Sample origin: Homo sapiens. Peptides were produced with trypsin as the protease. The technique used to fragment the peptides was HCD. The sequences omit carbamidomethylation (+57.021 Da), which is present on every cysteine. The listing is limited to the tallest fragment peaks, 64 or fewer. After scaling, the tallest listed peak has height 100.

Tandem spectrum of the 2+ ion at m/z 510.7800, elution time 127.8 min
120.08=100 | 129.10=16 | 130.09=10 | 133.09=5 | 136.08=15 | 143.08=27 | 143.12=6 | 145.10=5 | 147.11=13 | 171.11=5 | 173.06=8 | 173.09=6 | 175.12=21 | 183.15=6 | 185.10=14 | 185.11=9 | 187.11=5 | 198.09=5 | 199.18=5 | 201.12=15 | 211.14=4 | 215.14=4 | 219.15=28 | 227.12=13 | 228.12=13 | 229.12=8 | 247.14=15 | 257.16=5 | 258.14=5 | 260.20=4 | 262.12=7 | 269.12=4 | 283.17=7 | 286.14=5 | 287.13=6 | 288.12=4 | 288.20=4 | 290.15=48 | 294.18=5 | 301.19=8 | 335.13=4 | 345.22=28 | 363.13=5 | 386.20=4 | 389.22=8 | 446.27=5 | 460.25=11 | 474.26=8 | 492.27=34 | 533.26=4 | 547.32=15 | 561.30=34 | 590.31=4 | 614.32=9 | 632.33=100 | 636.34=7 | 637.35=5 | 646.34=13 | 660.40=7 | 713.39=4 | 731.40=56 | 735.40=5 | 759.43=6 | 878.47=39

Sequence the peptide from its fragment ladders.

Precursor m/z = 510.7800, charge = 2+, neutral mass = 1019.545 Da.

y fragments, read from the C-terminus, starting with one water and one proton (19.018):
y1 175.12: +156.10 = R
y3 345.22: +170.10 = a gap (could be A + V, or G + L/I, in either order)
y(n) 632.33: +287.11 = a gap (could be T + W, in either order)
y(n) 731.40: +99.07 = V
y(n) 878.47: +147.07 = F
From: last y ion; to: whole peptide (MH+); difference: 142.08 = tentatively A + A

In the b series, reading runs from the N-terminus and begins at a proton (1.007):
b(n) 143.08: +142.07 = tentatively A + A
b(n) 290.15: +147.07 = F
b(n) 389.22: +99.07 = V
b(n) 460.25: +71.03 = A
b(n) 561.30: +101.05 = T

Between the cleavages of b 561.30 and y 345.22, by the precursor mass: 115.04 = D

Putting the steps together: {142.07}FVATD{170.10}R. This is not a full sequence.

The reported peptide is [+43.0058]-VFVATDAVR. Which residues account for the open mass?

[+43.0058]-V accounts for the 142.07 gap (calc. 142.074).
AV accounts for the 170.10 gap (calc. 170.106).
Its calculated mass is 1019.540 Da, and the precursor gives 1019.545.

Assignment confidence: probable, 90%
Assignments: 175.12 y1; 345.22 y3; 632.33 y6; 731.40 y7; 878.47 y8; 143.08 b1; 290.15 b2; 389.22 b3; 460.25 b4; 561.30 b5; 257.16 y2-NH3; 614.32 y6-H2O; 713.39 y7-H2O; 143.12 int VA-CO; 145.10 int AT-CO; 171.11 int VA; 173.09 int AT; 219.15 int FV-CO; 247.14 int FV; 286.14 int DAV; 288.12 int ATD; 120.08 F immonium